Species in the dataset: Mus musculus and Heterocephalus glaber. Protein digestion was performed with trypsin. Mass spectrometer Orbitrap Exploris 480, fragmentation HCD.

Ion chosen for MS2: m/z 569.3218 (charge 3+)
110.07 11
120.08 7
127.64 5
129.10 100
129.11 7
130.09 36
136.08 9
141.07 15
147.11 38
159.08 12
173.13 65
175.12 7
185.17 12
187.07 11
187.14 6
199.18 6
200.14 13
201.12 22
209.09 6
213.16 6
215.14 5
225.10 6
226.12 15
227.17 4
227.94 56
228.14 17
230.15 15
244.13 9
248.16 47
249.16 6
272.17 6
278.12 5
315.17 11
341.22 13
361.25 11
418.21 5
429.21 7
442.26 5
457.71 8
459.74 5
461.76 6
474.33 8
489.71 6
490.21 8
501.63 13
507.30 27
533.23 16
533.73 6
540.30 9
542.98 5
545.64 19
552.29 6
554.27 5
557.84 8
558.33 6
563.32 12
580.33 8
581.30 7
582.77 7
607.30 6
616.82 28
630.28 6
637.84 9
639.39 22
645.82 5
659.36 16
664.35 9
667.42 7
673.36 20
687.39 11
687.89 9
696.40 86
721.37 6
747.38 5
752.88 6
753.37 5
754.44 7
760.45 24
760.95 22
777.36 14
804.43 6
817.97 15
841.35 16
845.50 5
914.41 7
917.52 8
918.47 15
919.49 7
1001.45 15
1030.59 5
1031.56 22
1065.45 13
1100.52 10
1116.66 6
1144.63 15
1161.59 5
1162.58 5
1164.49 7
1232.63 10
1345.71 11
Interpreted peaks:
129.10	y1-H2O
129.11	immonium R
130.09	y1-NH3
136.08	immonium Y
147.11	y1
159.08	a2
187.07	b2
230.15	y2-H2O
248.16	y2
315.17	b3
361.25	y3
429.21	b4
474.33	y4
507.30	y12^3
545.64	y13^3
552.29	b9^2
557.84	y9^2
563.32	parent-H2O^3
616.82	b10^2
664.35	b11-H2O^2
673.36	b11^2
687.39	y11-H2O^2
687.89	y11-NH3^2
696.40	y11^2
760.45	y12^2
817.97	y13^2
845.50	y7
1232.63	b10
1345.71	b11
Match: ADKNYIRLEELLTK [firm, 99%]
Chemical formula: C76H128N20O24; Intensity explained: 45%; Backbone bonds with an ion: 11 of 13; Precursor neutral mass: 1704.944 Da; Residues the ladder does not order: I6-R7, L8-E9